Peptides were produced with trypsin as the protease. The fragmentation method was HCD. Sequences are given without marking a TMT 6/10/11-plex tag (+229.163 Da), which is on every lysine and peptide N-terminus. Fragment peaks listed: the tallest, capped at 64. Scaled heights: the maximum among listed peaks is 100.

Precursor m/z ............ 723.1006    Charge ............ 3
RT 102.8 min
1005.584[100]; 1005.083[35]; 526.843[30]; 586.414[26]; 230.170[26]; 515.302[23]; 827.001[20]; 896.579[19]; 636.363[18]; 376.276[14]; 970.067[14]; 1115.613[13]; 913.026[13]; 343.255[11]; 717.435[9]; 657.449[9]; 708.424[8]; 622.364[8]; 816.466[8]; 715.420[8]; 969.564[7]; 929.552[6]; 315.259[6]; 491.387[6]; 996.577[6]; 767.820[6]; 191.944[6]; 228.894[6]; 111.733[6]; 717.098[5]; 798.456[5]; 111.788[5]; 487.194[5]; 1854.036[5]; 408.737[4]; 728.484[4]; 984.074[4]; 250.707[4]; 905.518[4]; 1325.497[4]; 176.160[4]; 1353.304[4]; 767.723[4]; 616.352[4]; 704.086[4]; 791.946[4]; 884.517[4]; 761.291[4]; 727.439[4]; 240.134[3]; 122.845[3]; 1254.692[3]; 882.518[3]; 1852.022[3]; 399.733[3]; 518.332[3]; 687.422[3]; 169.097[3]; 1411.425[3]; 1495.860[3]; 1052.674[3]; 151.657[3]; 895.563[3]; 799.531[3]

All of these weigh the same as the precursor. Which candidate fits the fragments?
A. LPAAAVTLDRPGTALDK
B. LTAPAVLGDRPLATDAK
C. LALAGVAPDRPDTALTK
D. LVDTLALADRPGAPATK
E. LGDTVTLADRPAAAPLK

Candidate E, LGDTVTLADRPAAAPLK.

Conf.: 99%
Peak labels: int. PA 169.10; cleaved tag 230.17; int. PAA 240.13; a1 315.26; b1 343.26; y1 376.28; b3 515.30; y8-NH3++ 518.33; y8++ 526.84; y3 586.41; b4 616.35; b10++ 636.36; y4 657.45; a5 687.42; b5 715.42; precursor-H2O+++ 717.10; precursor-H2O+++ iso1 717.44; y5 728.48; b6-H2O 798.46; y6 799.53; b6 816.47; y14++ 827.00; y15++ 884.52; y7 896.58; y16++ 913.03; b7 929.55; y8 1052.67; b9 1115.61; b10-NH3 1254.69